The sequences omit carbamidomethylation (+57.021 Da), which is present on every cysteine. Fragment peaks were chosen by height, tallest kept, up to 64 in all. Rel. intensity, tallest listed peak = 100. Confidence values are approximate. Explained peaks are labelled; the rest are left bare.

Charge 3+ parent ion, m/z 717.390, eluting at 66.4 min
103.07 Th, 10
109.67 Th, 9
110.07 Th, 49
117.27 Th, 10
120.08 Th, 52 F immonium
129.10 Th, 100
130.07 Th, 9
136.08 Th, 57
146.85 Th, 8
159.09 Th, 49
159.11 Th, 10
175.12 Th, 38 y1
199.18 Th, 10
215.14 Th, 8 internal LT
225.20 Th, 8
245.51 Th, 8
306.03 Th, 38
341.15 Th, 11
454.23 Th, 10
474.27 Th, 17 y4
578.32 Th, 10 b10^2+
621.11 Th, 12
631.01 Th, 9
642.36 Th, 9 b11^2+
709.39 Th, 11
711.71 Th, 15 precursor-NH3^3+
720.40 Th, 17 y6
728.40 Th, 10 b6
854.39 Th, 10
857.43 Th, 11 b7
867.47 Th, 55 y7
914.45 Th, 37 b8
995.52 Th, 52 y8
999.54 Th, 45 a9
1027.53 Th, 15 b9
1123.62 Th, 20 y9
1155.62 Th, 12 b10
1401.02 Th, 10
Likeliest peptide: RDELTLEGIKQFFVAVER
Confidence in the match: near certain
Formula: C97H156N26O29
From protein: Eukaryotic initiation factor 4A-III (EIF4A3, P38919)
Location: 243-260
Taxon: Homo sapiens
Observed mass: 2149.148 Da
Stretches of unproven order: R1-L6, F13-V14, A15-E17

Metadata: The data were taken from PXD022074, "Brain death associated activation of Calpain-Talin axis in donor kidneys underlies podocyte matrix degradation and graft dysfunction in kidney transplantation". The sample under study is from Homo sapiens. Digestion: trypsin. Which instrument? Q Exactive HF.